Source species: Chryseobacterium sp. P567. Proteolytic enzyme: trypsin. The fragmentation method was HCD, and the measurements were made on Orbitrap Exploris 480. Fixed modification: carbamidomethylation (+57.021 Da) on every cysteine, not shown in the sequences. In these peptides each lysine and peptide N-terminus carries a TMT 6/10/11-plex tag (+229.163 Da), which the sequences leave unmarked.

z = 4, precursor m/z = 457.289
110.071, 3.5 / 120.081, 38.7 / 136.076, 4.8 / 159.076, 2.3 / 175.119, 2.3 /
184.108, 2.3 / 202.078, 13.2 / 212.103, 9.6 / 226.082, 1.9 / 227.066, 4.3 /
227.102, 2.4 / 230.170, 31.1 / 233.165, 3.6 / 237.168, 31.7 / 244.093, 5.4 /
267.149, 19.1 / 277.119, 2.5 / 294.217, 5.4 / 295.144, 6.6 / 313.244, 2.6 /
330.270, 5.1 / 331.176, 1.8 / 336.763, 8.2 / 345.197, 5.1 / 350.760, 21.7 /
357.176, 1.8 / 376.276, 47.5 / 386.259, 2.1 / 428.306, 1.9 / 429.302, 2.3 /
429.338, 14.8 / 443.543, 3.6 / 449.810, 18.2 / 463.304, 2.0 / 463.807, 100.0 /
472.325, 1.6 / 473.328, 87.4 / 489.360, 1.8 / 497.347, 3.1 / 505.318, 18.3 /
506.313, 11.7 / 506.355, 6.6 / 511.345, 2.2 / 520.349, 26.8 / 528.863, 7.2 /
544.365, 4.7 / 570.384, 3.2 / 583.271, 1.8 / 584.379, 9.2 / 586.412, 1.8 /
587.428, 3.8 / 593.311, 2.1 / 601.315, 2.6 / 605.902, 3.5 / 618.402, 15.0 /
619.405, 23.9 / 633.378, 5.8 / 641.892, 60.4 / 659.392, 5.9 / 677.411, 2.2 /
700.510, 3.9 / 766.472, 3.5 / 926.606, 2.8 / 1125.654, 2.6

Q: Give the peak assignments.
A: y1 at 376.28, y2 at 473.33, y2++ at 237.17, y3 at 544.37, y4 at 659.39, b1 at 587.43, b1++ at 294.22, b2 at 700.51, b2++ at 350.76, b4 at 926.61, b4++ at 463.81, b5++ at 520.35, b6++ at 584.38, b7++ at 641.89, b8++ at 677.41, b5-H2O++ at 511.35, b7-NH3++ at 633.38, internal PE at 227.10, internal QD at 244.09, internal IQD at 357.18, internal PEIQD at 583.27, whole tag at 230.17

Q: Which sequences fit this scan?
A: KIPEIQDAPK (prob. 99%)

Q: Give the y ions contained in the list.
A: y1, y2, y3 and y4.

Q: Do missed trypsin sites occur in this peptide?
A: 1, after K1.

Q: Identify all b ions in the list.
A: b1, b2, b4, b5, b6, b7 and b8.

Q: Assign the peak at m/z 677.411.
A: The peak at m/z 677.411 is b8++: the first 8 residues (KIPEIQDA), charge 2+.